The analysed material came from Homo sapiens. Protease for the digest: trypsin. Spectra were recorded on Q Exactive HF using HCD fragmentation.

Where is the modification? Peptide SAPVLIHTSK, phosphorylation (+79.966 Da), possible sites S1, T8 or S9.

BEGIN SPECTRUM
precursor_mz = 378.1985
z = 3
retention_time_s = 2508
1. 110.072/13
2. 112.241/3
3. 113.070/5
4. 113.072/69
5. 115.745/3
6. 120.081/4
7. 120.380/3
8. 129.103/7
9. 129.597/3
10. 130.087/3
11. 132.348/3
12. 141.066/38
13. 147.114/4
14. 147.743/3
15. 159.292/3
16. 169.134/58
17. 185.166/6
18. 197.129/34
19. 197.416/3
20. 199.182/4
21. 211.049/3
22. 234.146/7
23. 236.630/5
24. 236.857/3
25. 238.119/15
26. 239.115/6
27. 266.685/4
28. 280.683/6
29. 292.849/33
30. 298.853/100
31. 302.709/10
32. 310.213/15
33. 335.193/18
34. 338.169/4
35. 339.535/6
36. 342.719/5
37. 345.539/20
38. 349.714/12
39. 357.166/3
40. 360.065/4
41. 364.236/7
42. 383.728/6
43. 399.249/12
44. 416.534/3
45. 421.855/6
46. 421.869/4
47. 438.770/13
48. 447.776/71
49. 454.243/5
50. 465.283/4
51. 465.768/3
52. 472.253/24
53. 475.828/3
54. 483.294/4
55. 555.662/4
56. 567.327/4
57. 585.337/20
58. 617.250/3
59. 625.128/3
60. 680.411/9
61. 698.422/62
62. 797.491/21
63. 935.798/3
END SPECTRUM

S1 fits y_8 2+ at 447.776, y_4 at 472.253 and y_6 at 698.422; the alternative, T8, fails to. Judged by y_8 2+ at 447.776, y_4 at 472.253 and y_6 at 698.422, the fit is to S1 and not to S9. The modification resides on S1; written in full, S(+79.97)APVLIHTSK.

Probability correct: 99%
Peak labels:
  110.07 immonium H
  129.10 y_1-H2O
  130.09 y_1-NH3
  141.07 b_2-H3PO4
  147.11 y_1
  169.13 internal PV-CO
  197.13 internal PV
  211.05 a_2
  234.15 y_2
  236.63 y_4 2+
  238.12 b_3-H3PO4
  239.12 internal HT
  298.85 y_8 3+
  310.21 internal PVL
  335.19 y_3
  345.54 parent-H3PO4 3+
  349.71 y_6 2+
  364.24 internal LIH
  399.25 y_7 2+
  438.77 y_8-H2O 2+
  447.78 y_8 2+
  454.24 y_4-H2O
  465.28 internal LIHT
  472.25 y_4
  483.29 y_9 2+
  567.33 y_5-H2O
  585.34 y_5
  680.41 y_6-H2O
  698.42 y_6
  797.49 y_7